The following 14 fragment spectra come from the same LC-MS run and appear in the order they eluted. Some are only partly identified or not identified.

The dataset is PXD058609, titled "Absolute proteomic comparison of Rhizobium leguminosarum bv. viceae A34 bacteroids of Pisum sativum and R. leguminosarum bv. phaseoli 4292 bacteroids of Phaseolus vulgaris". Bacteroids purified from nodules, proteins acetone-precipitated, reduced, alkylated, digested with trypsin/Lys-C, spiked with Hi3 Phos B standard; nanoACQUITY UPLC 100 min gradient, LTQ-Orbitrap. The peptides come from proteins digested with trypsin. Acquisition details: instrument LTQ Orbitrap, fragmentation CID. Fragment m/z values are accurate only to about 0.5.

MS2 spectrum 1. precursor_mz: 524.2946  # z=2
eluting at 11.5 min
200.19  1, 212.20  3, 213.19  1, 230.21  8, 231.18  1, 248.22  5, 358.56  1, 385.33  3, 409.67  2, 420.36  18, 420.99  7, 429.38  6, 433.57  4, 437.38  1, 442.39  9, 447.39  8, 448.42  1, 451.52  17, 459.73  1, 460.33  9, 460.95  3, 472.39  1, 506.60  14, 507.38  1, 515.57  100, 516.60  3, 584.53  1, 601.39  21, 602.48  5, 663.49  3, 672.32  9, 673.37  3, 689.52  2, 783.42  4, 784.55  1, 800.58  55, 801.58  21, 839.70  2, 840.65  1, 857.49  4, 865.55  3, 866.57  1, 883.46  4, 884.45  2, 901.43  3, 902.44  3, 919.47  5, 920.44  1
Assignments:
515.57 → prec-H2O(2+)
800.58 → b7
801.58 → b7+i
601.39 → b5
451.52 → b8(2+)
442.39 → b8-H2O(2+)
672.32 → b6
230.21 → y2-H2O
447.39 → y4
429.38 → y4-H2O
248.22 → y2
602.48 → b5+i
883.46 → b8-H2O
783.42 → b7-NH3
663.49 → y6
901.43 → b8
673.37 → b6+i
385.33 → b3
784.55 → b7-NH3+i
448.42 → y4+i
Plausible peptides: {"RVESEAKTK": "80%"}
Observed mass: 1046.575 Da

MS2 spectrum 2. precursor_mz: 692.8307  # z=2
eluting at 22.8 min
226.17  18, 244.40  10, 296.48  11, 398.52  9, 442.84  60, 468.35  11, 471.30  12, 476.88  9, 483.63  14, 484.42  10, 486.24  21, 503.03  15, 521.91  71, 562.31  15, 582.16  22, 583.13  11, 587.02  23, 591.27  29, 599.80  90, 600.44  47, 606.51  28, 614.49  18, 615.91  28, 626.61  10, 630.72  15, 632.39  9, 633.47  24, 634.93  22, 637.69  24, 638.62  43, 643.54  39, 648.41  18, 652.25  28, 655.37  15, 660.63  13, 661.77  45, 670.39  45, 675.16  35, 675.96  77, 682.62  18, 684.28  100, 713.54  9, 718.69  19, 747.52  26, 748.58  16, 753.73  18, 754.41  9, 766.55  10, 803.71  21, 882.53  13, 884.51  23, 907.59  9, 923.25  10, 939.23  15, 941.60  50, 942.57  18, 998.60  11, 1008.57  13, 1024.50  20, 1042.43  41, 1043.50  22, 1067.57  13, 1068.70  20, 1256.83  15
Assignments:
684.28 → prec-H2O(2+)
599.80 → y12(2+)
521.91 → y10(2+)
442.84 → y8(2+)
941.60 → y9
638.62 → b7
1042.43 → y10
643.54 → y13(2+)
747.52 → y7
884.51 → y8
1043.50 → y10+i
942.57 → y9+i
614.49 → y6-H2O
748.58 → y7+i
1067.57 → b11
882.53 → b9
244.40 → b3
632.39 → y6
Plausible peptides: {"VSGVTGHDEGQNGK": "99%"}
Matched intensity: 42%
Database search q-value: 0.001
Protein match: Pyrophosphate--fructose 6-phosphate 1-phosphotransferase (pfp, A0A8I2H277)
Position in protein: 354-367
Observed mass: 1383.647 Da
Stretches of unproven order: G10-Q11, N12-K14

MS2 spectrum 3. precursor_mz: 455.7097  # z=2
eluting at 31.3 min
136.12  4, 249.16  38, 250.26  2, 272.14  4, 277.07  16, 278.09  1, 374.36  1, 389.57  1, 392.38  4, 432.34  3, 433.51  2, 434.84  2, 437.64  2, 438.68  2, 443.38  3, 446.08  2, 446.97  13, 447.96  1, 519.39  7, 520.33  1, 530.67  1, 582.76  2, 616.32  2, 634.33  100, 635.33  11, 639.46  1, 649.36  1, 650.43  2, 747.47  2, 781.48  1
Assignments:
634.33 → y5
249.16 → a2
277.07 → b2
446.97 → prec-H2O(2+)
635.33 → y5+i
519.39 → y4
272.14 → y2
392.38 → b3
432.34 → y3
747.47 → y6
520.33 → y4+i
Plausible peptides: {"YIDSC[+57.0215]PR": "90%"}
Matched intensity: 85%
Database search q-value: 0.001
Protein match: YMGG-like Gly-zipper domain-containing protein (E0H31_31915, A0A8G2IUB9)
Position in protein: 79-85
Observed mass: 909.405 Da
Stretches of unproven order: P6-R7

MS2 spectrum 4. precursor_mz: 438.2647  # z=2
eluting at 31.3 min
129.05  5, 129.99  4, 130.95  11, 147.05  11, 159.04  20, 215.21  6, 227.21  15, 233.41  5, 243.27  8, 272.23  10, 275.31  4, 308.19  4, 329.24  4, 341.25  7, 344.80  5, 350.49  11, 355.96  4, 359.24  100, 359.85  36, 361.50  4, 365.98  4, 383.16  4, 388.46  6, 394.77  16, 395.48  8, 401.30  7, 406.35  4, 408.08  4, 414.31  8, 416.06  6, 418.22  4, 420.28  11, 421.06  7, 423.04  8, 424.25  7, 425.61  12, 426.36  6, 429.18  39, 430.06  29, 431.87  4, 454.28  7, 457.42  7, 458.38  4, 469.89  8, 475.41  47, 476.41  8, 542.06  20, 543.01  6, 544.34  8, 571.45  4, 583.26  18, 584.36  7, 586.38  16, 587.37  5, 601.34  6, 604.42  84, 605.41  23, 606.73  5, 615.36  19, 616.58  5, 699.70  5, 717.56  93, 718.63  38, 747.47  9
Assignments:
359.24 → y6(2+)
717.56 → y6
604.42 → y5
475.41 → y4
429.18 → prec-H2O(2+)
718.63 → y6+i
605.41 → y5+i
159.04 → b2
586.38 → y5-H2O
147.05 → y1
272.23 → b3
476.41 → y4+i
401.30 → b4
457.42 → y4-H2O
601.34 → b6
388.46 → y3
383.16 → b4-H2O
275.31 → y2
Plausible peptides: {"ASLESIKK": "45%", "ASIESLKK": "45%"}
Observed mass: 874.515 Da

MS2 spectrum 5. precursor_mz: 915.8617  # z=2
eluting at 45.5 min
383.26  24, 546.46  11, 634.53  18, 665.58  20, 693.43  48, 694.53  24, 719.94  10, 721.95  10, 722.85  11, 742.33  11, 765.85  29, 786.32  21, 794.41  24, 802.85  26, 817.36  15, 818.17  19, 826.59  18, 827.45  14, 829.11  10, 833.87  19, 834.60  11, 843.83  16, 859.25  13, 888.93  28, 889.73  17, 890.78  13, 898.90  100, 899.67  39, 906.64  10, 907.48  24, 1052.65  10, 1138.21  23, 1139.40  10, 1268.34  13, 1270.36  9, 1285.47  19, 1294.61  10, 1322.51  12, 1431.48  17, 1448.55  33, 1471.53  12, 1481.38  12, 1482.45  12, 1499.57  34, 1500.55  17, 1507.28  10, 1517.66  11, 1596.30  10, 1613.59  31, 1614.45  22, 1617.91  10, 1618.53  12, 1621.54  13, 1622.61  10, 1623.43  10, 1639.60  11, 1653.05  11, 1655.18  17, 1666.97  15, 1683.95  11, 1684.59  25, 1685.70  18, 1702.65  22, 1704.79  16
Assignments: -
Plausible peptides: unassigned
Observed mass: 1829.709 Da

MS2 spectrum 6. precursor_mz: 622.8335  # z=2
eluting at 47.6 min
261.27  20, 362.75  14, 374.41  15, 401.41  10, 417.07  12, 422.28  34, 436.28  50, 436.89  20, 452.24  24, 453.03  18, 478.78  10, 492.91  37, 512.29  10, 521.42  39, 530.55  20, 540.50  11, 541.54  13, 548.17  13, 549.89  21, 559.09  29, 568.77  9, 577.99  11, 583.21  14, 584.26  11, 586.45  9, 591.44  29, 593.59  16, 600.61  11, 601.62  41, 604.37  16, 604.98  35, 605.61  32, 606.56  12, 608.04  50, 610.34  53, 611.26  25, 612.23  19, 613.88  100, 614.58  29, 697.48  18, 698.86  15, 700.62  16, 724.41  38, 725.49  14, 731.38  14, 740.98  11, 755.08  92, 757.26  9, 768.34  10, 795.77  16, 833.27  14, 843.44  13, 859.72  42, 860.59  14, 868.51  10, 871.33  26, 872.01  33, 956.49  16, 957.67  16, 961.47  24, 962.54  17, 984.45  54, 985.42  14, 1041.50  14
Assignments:
613.88 → prec-H2O(2+)
984.45 → b8
436.28 → b7(2+)
521.42 → y5
724.41 → b6
492.91 → b8(2+)
871.33 → b7
261.27 → y3
957.67 → y9
374.41 → y4
985.42 → b8+i
1041.50 → b9
725.49 → b6+i
417.07 → b3
512.29 → b4-H2O
Plausible peptides: {"MREIGHFIGGK": "90%"}
Matched intensity: 31%
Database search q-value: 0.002
Observed mass: 1243.652 Da
Stretches of unproven order: M1-R2, I4-H6, G10-K11

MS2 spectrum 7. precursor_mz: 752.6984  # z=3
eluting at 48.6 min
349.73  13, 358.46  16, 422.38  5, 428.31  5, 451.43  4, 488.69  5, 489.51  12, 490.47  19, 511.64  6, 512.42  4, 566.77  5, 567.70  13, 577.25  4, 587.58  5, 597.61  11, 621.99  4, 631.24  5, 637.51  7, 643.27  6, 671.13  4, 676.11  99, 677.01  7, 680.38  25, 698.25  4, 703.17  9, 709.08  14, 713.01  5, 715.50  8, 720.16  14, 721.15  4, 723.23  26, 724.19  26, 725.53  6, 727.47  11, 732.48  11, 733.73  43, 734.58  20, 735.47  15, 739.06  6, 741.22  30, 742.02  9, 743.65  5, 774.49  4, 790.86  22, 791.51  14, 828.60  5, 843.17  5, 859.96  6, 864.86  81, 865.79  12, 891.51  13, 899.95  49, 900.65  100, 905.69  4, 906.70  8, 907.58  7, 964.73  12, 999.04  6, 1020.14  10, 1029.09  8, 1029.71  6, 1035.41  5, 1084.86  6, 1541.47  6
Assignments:
676.11 → y13(2+)
864.86 → y16(2+)
899.95 → y17(2+)
733.73 → y14(2+)
790.86 → y15(2+)
358.46 → y6(2+)
489.51 → y14(3+)
715.50 → y6
566.77 → y11(2+)
428.31 → y3-NH3
1035.41 → b9-H2O
774.49 → b7-NH3
Plausible peptides: {"VTEKAFDDFAGSGTDQAANRR": "90%"}
Matched intensity: 37%
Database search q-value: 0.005
Observed mass: 2255.073 Da
Stretches of unproven order: V1-K4, F9-A10, G11-D15, Q16-R21

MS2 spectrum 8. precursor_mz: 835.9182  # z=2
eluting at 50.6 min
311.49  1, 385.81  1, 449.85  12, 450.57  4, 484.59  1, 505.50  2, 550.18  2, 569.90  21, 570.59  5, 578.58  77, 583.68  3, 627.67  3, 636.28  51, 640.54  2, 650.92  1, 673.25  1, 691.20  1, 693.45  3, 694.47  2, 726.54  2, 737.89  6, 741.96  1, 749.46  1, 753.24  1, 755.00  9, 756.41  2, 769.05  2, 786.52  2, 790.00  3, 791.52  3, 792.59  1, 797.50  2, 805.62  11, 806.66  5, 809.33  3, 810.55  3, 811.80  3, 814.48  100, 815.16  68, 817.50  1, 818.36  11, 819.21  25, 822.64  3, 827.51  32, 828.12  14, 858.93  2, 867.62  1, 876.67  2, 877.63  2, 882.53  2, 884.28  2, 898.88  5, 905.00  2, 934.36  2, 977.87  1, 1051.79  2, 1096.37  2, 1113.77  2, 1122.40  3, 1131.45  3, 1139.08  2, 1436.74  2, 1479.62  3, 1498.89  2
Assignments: -
Plausible peptides: unidentified
Observed mass: 1669.822 Da

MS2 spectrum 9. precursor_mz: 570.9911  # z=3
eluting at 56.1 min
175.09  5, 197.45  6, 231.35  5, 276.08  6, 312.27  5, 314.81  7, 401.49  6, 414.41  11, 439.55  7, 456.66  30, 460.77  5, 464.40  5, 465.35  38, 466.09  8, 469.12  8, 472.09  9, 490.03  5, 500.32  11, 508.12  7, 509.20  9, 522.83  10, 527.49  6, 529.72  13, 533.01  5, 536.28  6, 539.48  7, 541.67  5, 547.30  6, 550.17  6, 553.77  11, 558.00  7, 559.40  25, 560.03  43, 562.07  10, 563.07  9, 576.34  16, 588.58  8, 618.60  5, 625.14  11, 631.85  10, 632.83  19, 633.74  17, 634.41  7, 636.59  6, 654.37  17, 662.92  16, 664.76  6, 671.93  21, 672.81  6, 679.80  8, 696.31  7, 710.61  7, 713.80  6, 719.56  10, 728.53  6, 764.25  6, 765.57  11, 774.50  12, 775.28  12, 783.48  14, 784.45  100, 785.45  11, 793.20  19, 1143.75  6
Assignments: -
Plausible peptides: unassigned
Observed mass: 1709.951 Da

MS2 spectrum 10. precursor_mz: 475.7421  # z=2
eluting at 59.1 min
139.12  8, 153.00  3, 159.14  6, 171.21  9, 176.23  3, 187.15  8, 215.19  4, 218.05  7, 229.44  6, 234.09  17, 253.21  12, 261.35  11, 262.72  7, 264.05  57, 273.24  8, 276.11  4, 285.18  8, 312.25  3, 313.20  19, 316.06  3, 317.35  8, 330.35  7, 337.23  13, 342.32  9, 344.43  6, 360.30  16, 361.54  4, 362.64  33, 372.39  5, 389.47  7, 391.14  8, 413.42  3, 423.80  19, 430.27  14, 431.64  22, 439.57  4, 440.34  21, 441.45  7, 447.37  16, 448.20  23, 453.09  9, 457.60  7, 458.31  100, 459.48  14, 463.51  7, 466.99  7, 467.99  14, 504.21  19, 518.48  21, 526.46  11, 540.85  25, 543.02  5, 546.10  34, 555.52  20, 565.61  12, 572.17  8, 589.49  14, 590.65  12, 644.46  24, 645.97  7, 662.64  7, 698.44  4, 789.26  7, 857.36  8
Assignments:
362.64 → b3
518.48 → y4
504.21 → b5
447.37 → y3
589.49 → y5
430.27 → y3-NH3
261.35 → y2
466.99 → prec-H2O(2+)
344.43 → b3-H2O
159.14 → immonium W
Plausible peptides: {"DFVAAWNK": "65%"}
Observed mass: 949.470 Da

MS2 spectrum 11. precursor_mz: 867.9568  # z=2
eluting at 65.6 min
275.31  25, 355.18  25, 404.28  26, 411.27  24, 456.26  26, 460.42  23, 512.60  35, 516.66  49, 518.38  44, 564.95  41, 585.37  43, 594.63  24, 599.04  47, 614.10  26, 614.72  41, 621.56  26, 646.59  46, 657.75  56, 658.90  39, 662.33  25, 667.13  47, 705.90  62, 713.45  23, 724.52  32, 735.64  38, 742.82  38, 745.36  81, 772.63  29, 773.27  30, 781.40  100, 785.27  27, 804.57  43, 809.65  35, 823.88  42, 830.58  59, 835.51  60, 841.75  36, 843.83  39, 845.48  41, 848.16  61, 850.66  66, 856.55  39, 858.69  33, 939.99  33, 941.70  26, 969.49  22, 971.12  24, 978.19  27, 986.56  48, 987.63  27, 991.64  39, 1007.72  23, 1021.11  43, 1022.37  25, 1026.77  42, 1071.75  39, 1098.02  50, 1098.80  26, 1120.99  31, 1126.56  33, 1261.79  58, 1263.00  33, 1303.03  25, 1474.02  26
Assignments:
745.36 → y7
1261.79 → y11
986.56 → y9
667.13 → y12(2+)
646.59 → y6
518.38 → y5
858.69 → y8
724.52 → y13(2+)
987.63 → y9+i
621.56 → b6
456.26 → b5-H2O
404.28 → y4
275.31 → y3
969.49 → y9-NH3
Plausible peptides: {"SSLDAFQQIVKNEGAK": "99%"}
Matched intensity: 22%
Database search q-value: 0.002
Protein match: ADP/ATP translocase (PHAVU_005G020700g, V7BUX9)
Position in protein: 330-345
Observed mass: 1733.899 Da
Stretches of unproven order: S1-L3, G14-K16

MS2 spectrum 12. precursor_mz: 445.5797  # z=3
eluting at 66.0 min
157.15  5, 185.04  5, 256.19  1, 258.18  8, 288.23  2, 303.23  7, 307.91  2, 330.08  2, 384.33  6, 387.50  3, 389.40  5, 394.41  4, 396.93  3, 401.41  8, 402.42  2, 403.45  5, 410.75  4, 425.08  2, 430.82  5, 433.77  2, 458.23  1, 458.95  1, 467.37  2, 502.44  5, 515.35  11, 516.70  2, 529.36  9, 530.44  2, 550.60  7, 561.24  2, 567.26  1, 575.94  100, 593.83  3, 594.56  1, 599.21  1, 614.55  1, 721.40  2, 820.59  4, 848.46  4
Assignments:
575.94 → y9(2+)
515.35 → y4
258.18 → y4(2+)
303.23 → y2
185.04 → b2
502.44 → y8(2+)
410.75 → b7(2+)
820.59 → b7
Plausible peptides: {"AIFNFKVPDQR": "90%"}
Matched intensity: 60%
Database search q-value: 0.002
Protein match: Uncharacterized protein (PHAVU_008G043800g, V7B117)
Position in protein: 92-102
Observed mass: 1333.717 Da
Stretches of unproven order: A1-I2, N4-V7, P8-D9, Q10-R11

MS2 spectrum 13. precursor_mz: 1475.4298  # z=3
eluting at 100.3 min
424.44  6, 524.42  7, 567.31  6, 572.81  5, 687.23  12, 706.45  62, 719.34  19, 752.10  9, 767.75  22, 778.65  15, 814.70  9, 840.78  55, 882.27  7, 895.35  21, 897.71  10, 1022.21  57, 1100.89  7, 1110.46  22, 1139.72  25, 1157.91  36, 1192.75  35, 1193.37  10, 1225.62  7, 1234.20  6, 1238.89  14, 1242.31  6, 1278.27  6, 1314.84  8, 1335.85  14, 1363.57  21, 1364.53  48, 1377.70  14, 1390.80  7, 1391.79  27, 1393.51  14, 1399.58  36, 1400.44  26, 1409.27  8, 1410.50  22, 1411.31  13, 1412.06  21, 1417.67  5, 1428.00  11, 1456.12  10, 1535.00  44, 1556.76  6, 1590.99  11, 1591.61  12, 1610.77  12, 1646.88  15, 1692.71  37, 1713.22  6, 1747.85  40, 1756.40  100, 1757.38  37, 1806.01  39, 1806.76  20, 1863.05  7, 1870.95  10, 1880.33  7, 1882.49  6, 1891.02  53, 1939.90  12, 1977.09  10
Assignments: -
Plausible peptides: no reliable match
Observed mass: 4423.268 Da

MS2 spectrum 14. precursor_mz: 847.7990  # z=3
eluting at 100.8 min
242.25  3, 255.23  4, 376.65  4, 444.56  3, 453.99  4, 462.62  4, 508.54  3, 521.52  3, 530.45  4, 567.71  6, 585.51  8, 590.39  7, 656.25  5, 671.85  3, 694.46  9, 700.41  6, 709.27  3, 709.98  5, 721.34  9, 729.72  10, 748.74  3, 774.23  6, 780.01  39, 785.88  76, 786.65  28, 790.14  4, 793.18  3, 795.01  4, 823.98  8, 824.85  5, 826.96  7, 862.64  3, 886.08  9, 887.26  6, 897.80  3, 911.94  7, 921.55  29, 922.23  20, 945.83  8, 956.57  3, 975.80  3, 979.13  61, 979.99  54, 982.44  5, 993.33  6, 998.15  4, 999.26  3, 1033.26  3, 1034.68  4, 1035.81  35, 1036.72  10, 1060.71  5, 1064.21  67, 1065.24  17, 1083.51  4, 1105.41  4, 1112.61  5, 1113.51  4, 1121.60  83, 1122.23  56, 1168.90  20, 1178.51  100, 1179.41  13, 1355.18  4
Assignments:
1178.51 → y23(2+)
1121.60 → y22(2+)
785.88 → y23(3+)
1064.21 → y21(2+)
979.13 → y19(2+)
1035.81 → y20(2+)
921.55 → y18(2+)
729.72 → y14(2+)
886.08 → y17(2+)
700.41 → b7
Plausible peptides: {"SVIDGLDADVVTLALEGDIDAIAKK": "90%"}
Matched intensity: 51%
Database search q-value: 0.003
Observed mass: 2540.375 Da
Stretches of unproven order: S1-V2, D9-V11, T12-K25